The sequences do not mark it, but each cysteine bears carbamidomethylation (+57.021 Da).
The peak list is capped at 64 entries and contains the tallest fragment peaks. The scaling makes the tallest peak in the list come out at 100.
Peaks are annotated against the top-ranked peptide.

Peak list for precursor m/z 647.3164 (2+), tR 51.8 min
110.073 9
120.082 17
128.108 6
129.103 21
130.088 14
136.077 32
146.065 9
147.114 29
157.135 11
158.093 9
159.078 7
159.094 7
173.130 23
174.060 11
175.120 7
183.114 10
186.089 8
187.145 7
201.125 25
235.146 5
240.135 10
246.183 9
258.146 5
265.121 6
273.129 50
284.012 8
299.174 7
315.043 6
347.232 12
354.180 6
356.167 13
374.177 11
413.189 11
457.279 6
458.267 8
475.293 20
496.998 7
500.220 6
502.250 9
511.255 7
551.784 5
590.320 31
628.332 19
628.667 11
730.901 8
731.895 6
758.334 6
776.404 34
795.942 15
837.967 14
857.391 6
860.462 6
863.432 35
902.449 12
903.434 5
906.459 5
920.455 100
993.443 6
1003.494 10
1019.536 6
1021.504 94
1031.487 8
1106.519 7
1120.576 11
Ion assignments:
147.11,y1 +K
246.18,y2 +V
347.23,y3 +T
475.29,y4 +Q
590.32,y5 +D
776.40,y6 +W
863.43,y7 +S
920.46,y8 +G
1021.50,y9 +T
511.26,y9^2
1120.58,y10 +V
174.06,b1 +(+42.01)-M
273.13,b2 +V
374.18,b3 +T
129.10,y1-H2O
130.09,y1-NH3
457.28,y4-H2O
458.27,y4-NH3
902.45,y8-H2O
903.43,y8-NH3
1003.49,y9-H2O
502.25,y9-H2O^2
551.78,y10-H2O^2
356.17,b3-H2O
413.19,b4-H2O
500.22,b5-H2O
146.07,a1
159.08,internal TG
173.13,internal VT-CO
183.11,internal VT-H2O
201.13,internal VT
240.14,internal VTG-H2O
258.15,internal VTG
159.09,immonium W
Call: (+42.01)-MVTGSWDQTVK
Assignment confidence: 0.99
Chemical formula: C56H88N14O19S | Monoisotopic mass: 1292.6071 Da | Precursor mass error: +8.6 ppm | Intensity explained: 71% | Bond coverage: 10 of 10 | Source protein: Mitotic checkpoint protein BUB3 (BUB3, O43684) | Residues: 111-121 | Measured neutral mass: 1292.618 Da | Residues the ladder does not order: none

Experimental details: Biological source: Homo sapiens. Fragmentation technique: HCD.